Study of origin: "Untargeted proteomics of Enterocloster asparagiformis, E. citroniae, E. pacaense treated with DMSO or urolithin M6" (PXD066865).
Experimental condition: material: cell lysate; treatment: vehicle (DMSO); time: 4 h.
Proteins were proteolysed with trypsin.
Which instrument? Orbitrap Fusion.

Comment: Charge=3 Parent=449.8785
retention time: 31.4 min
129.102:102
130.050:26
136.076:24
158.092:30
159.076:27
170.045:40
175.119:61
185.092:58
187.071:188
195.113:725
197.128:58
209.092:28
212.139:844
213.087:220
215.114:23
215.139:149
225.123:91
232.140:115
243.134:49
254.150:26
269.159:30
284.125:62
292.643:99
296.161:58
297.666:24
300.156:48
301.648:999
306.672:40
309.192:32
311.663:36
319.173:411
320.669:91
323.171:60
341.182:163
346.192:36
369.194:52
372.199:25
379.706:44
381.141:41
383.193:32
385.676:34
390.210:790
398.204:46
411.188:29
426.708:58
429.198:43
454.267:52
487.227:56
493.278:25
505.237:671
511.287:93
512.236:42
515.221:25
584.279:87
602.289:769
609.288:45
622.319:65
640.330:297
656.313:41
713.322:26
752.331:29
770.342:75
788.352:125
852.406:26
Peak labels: 175.119 y1+ +R | 232.140 y2+ +G | 319.173 y3+ +S | 390.210 y4+ +A | 505.237 y5+ +D | 602.289 y6+ +P | 301.648 y6++ | 788.352 y8+ +GE | 158.092 y1-NH3+ | 215.114 y2-NH3+ | 372.199 y4-H2O+ | 487.227 y5-H2O+ | 584.279 y6-H2O+ | 292.643 y6-H2O++ | 713.322 y7-H2O+ | 770.342 y8-H2O+ | 385.676 y8-H2O++ | 254.150 b2-CH4SO+ | 383.193 b3-CH4SO+ | 159.076 internal AS | 185.092 internal PD-CO | 187.071 internal GE | 213.087 internal PD | 215.139 internal EL-CO | 225.123 internal EL-H2O | 243.134 internal EL | 284.125 internal GEP | 300.156 internal ELG | 429.198 internal ELGE
Best match: K[Acetyl]M[Oxidation]ELGEPDASGR [0.45]; or [Acetyl]-KM[Oxidation]ELGEPDASGR [0.35]
Positional isomers that this scan does not fully resolve.
Observed mass: 1346.614 Da